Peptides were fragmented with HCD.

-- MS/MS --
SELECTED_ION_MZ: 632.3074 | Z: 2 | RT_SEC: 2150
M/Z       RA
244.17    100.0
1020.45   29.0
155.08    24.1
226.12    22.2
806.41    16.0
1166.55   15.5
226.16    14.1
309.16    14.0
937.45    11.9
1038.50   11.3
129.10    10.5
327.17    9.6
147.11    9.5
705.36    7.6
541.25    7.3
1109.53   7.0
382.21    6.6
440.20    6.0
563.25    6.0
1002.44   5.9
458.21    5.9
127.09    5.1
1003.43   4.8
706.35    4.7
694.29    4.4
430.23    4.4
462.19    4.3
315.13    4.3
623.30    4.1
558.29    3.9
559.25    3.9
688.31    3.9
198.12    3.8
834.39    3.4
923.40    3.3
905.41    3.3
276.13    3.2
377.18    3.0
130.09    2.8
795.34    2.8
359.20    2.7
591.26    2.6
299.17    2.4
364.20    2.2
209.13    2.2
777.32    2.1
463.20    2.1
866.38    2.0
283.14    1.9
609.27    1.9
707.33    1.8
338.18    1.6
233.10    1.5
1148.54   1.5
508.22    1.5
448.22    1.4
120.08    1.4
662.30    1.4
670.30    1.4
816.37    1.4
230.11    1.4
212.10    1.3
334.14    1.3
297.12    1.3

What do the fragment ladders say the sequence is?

The precursor's neutral mass is 1262.600 Da, given m/z 632.3074 and charge 2+.

The y series goes from the C-terminus, and its starting value is water plus a proton (19.018):
y1 147.11: +128.09 = K
y2 244.17: +97.06 = P
y3 359.20: +115.03 = D
y4 430.23: +71.03 = A
y5 558.29: +128.06 = Q
y6 705.36: +147.07 = F
y7 806.41: +101.05 = T
y8 937.45: +131.04 = M
y9 1038.50: +101.05 = T
y10 1109.53: +71.03 = A
y11 1166.55: +57.02 = G
MH+ exceeds the last y ion by 97.06, corresponding to P

Stepping through the b ions from the N-terminus, beginning from a proton (1.007):
b2 155.08: +154.07 = a gap that could be G + P
b3 226.12: +71.04 = A
b4 327.17: +101.05 = T
b5 458.21: +131.04 = M
b6 559.25: +101.04 = T
b8 834.39: +275.14 = a gap that could be F + Q, or K + M(+15.99)
b? 1020.45: +186.06 = a gap that could be W, or A + D, or E + G
Interval from the last b ion to the full peptide (MH+ less H2O): 225.15 = a gap that could be K + P

The assignment is PGATMTFQADPK, and calculation gives its mass as 1262.597 Da.

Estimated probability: 99%
Fragment ions:
* 244.17 = y(2)+
* 1020.45 = b(10)+
* 155.08 = b(2)+
* 226.12 = b(3)+
* 806.41 = y(7)+
* 1166.55 = y(11)+
* 226.16 = y(2)-H2O+
* 309.16 = b(4)-H2O+
* 937.45 = y(8)+
* 1038.50 = y(9)+
* 129.10 = y(1)-H2O+
* 327.17 = b(4)+
* 147.11 = y(1)+
* 705.36 = y(6)+
* 541.25 = b(6)-H2O+
* 1109.53 = y(10)+
* 440.20 = b(5)-H2O+
* 1002.44 = b(10)-H2O+
* 458.21 = b(5)+
* 127.09 = a(2)+
* 1003.43 = b(10)-NH3+
* 430.23 = y(4)+
* 315.13 = internal QAD
* 623.30 = precursor-H2O++
* 558.29 = y(5)+
* 559.25 = b(6)+
* 688.31 = b(7)-H2O+
* 198.12 = a(3)+
* 834.39 = b(8)+
* 276.13 = internal FQ
* 377.18 = internal TFQ
* 130.09 = y(1)-NH3+
* 359.20 = y(3)+
* 299.17 = a(4)+
* 233.10 = internal TM
* 1148.54 = y(11)-H2O+
* 508.22 = internal MTFQ
* 448.22 = internal TFQA
* 120.08 = imm(F)
* 816.37 = b(8)-H2O+
* 230.11 = internal GAT
* 212.10 = internal GAT-H2O
* 334.14 = internal TMT